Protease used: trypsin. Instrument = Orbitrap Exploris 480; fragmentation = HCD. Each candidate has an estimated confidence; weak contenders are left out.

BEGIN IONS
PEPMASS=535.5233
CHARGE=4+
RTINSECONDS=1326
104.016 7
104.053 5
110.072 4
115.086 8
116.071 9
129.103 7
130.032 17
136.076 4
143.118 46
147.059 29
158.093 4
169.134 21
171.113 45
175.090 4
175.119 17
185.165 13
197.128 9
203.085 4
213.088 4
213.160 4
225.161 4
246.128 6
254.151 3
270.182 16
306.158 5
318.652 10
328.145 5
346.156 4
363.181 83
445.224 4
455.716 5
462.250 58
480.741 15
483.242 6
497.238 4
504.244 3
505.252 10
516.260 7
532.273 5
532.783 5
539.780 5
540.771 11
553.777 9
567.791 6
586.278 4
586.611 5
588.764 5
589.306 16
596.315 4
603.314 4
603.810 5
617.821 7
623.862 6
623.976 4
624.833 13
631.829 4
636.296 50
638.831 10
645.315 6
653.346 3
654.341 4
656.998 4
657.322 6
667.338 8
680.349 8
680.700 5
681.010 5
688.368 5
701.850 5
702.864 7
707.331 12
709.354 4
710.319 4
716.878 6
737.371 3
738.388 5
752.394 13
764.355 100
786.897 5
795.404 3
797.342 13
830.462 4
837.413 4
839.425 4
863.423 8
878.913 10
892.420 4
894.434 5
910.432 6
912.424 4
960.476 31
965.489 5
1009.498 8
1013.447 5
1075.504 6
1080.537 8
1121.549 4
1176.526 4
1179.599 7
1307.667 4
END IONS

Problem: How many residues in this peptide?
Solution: 20 residues.

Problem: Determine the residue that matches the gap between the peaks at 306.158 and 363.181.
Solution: Between the peaks lies a gap of 57.023, matching glycine (G), for which the residue mass is 57.021.

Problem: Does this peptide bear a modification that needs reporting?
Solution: The answer is yes: propionamide on C16.

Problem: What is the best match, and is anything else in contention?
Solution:
- VAVISHDDKVDPVGAC(pam)VGMR 90%

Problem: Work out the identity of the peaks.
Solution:
y1: 175.119
y2: 306.158
y3: 363.181
y4: 462.250
y5: 636.296
y5²⁺: 318.652
y6: 707.331
y7: 764.355
y8: 863.423
y9: 960.476
y9²⁺: 480.741
y10: 1075.504
y13²⁺: 709.354
y16²⁺: 878.913
y16³⁺: 586.278
y17³⁺: 623.976
y18³⁺: 656.998
b2: 171.113
b3: 270.182
b8: 837.413
b11: 1179.599
b12²⁺: 638.831
b13²⁺: 688.368
b14²⁺: 716.878
b15²⁺: 752.394
b16²⁺: 839.425
y1-NH3: 158.093
y3-NH3: 346.156
y4-NH3: 445.224
a2: 143.118
internal PV-CO: 169.134
internal VI-CO: 185.165
internal PV: 197.128
internal DP: 213.088
internal VI: 213.160
internal PVG: 254.151
imm M: 104.053
imm H: 110.072
y16³⁺ M+1: 586.611

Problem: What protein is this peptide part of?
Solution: Transcription termination/antitermination protein NusA (nusA, B2UQQ4), residues 240 to 259.

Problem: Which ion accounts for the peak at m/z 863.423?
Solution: The peak at m/z 863.423 is the ion y8, which here means the last 8 residues (VGACVGMR), charge 1+.

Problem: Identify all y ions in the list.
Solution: y1, y2, y3, y4, y5, y6, y7, y8, y9, y10, y13, y16, y17 and y18.

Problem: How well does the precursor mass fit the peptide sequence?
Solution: +1.3 ppm, based on a calculated m/z of 535.5226.